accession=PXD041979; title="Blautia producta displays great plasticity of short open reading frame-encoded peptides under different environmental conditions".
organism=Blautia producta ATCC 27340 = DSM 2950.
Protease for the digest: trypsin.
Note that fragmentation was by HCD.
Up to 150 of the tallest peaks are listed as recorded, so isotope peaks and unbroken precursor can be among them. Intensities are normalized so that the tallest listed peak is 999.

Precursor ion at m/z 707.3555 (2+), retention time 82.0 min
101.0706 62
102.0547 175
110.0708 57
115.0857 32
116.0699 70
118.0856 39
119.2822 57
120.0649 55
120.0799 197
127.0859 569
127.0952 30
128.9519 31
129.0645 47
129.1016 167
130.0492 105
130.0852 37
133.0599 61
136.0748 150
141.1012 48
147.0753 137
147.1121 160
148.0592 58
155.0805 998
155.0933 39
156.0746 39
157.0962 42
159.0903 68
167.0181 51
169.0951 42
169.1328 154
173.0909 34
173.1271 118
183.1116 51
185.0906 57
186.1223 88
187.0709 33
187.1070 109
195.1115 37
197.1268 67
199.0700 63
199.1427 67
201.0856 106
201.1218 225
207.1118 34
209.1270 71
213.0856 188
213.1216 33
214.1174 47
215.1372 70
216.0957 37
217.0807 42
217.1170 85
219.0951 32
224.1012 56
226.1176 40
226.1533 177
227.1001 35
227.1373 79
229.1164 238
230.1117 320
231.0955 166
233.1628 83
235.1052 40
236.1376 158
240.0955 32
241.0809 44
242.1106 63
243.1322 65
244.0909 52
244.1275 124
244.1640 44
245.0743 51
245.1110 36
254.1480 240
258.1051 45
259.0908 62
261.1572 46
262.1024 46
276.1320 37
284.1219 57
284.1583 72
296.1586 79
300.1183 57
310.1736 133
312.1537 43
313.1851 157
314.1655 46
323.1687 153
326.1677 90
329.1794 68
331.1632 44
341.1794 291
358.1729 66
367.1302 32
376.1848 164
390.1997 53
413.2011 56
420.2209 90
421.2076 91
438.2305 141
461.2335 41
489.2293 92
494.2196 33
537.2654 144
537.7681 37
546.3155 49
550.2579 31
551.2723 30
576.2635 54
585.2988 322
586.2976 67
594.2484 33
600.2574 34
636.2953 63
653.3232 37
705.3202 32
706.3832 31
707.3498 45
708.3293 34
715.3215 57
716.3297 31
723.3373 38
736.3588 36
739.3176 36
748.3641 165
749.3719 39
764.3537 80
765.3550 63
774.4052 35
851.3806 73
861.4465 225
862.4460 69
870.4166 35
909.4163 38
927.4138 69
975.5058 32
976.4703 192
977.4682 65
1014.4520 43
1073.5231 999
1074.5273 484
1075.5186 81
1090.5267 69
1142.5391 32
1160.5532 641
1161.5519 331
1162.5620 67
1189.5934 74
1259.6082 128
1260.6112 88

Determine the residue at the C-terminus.
K = lysine.

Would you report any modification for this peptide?
No.

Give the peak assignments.
y1 at 147.11, y2 at 310.17, y4 at 585.30, y5 at 748.36, y6 at 861.45, y8 at 1073.52, y8++ at 537.27, y9 at 1160.55, b2 at 155.08, b3 at 254.15, b4 at 341.18, b5 at 438.23, b9 at 976.47, y1-H2O at 129.10, y1-NH3 at 130.09, y3-NH3 at 421.21, y9-H2O at 1142.54, b3-H2O at 236.14, b4-H2O at 323.17, b5-H2O at 420.22, a2 at 127.09, a3 at 226.15, a4 at 313.19, prec++ at 707.35, int. SP-CO at 157.10, int. VS-H2O at 169.10, int. PV-CO at 169.13, int. SP at 185.09, int. VS at 187.11, int. PV at 197.13, int. DL-CO at 201.12, int. PD at 213.09, int. DL at 229.12, int. FQ at 276.13, int. PVS at 284.16, int. SPD at 300.12, int. PDL at 326.17, int. SPDL at 413.20, int. PDLY at 489.23, int. PDLYF at 636.30, int. PDLYFQ at 764.35, immonium Q at 101.07, immonium F at 120.08, immonium Y at 136.07, y8++ isotope at 537.77, y4 isotope at 586.30, y5 isotope at 749.37, int. PDLYFQ isotope at 765.36, y6 isotope at 862.45, b9 isotope at 977.47, y8 isotope at 1074.53, y9 isotope at 1161.55, y9 2nd isotope at 1162.56

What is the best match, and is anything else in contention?
GPVSPDLYFQYK [99%]

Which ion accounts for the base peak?
m/z 1073.5231 = y8; the last 8 residues (PDLYFQYK), charge 1+.

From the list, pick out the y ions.
y1, y2, y4, y5, y6, y8 and y9.

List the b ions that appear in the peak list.
b2, b3, b4, b5 and b9.